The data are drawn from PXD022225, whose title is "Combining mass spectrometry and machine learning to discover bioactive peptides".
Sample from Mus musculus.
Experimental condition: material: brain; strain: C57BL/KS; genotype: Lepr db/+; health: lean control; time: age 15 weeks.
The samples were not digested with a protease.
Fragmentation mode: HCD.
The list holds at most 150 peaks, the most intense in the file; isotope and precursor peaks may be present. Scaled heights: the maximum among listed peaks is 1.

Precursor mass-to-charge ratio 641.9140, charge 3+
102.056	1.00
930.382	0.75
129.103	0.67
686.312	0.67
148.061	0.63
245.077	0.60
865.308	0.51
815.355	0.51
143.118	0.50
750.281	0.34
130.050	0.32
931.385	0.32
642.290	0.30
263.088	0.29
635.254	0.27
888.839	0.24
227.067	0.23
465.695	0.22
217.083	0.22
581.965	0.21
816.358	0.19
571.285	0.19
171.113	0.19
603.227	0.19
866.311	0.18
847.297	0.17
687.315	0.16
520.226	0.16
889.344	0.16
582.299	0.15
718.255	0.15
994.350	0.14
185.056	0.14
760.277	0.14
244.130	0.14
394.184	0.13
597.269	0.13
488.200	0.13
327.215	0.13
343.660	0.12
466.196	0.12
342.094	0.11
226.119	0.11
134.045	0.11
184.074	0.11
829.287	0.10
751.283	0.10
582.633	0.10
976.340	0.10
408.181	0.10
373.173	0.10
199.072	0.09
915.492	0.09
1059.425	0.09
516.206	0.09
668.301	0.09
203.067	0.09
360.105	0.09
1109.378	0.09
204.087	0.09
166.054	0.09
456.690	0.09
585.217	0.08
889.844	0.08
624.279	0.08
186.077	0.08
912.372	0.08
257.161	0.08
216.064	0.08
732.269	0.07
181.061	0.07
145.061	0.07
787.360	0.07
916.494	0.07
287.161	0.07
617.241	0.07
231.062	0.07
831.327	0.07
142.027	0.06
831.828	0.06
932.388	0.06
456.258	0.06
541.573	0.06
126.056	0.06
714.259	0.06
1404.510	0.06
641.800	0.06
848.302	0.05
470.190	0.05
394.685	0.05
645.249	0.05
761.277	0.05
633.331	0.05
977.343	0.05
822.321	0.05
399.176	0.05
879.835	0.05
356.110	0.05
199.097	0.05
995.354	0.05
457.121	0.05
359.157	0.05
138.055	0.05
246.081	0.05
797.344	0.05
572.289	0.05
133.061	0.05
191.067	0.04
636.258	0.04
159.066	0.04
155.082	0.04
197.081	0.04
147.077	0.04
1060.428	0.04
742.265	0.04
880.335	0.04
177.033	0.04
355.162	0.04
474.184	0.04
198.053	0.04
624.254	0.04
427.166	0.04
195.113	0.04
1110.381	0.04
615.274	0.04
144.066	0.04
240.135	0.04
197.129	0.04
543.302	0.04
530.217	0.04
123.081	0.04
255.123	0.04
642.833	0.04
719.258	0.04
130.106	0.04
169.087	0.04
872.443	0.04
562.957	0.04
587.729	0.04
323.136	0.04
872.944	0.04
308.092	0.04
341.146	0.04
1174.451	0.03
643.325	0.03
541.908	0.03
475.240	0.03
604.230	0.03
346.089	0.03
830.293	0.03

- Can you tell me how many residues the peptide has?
  The peptide is 16 residues long.

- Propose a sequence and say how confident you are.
  AVREDDEDEDDDKEDE
Posterior probability: 0.99
Could also be: none

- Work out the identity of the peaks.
  148.061 is y1 | 263.088 is y2 | 520.226 is y4 | 635.254 is y5 | 750.281 is y6 | 865.308 is y7 | 994.350 is y8 | 1109.378 is y9 | 171.113 is b2 | 327.215 is b3 | 456.258 is b4 | 571.285 is b5 | 686.312 is b6 | 343.660 is b6++ | 815.355 is b7 | 408.181 is b7++ | 930.382 is b8 | 465.695 is b8++ | 1059.425 is b9 | 530.217 is b9++ | 1174.451 is b10 | 587.729 is b10++ | 645.249 is b11++ | 1404.510 is b12 | 831.327 is b14++ | 888.839 is b15++ | 130.050 is y1-H2O | 245.077 is y2-H2O | 617.241 is y5-H2O | 732.269 is y6-H2O | 847.297 is y7-H2O | 976.340 is y8-H2O | 668.301 is b6-H2O | 797.344 is b7-H2O | 399.176 is b7-H2O++ | 912.372 is b8-H2O | 456.690 is b8-H2O++ | 822.321 is b14-H2O++ | 879.835 is b15-H2O++ | 143.118 is a2 | 787.360 is a7 | 203.067 is int. DD-CO | 231.062 is int. DD | 244.130 is int. DK | 342.094 is int. EDD-H2O | 346.089 is int. DDD | 355.162 is int. DKE-H2O | 359.157 is int. DDK | 360.105 is int. EDD | 373.173 is int. DKE | 474.184 is int. DDDK | 488.200 is int. DDKE | 516.206 is int. REDD | 102.056 is E immonium | 246.081 is y2-H2O isotope | 466.196 is b8++ isotope | 572.289 is b5 isotope | 636.258 is y5 isotope | 687.315 is b6 isotope | 751.283 is y6 isotope | 816.358 is b7 isotope | 831.828 is b14++ isotope | 848.302 is y7-H2O isotope | 866.311 is y7 isotope | 880.335 is b15-H2O++ isotope | 889.344 is b15++ isotope | 889.844 is b15++ 2nd isotope | 931.385 is b8 isotope | 932.388 is b8 2nd isotope | 977.343 is y8-H2O isotope | 995.354 is y8 isotope | 1060.428 is b9 isotope | 1110.381 is y9 isotope

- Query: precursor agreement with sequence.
  Calculated m/z: 641.9119; error: +3.3 ppm.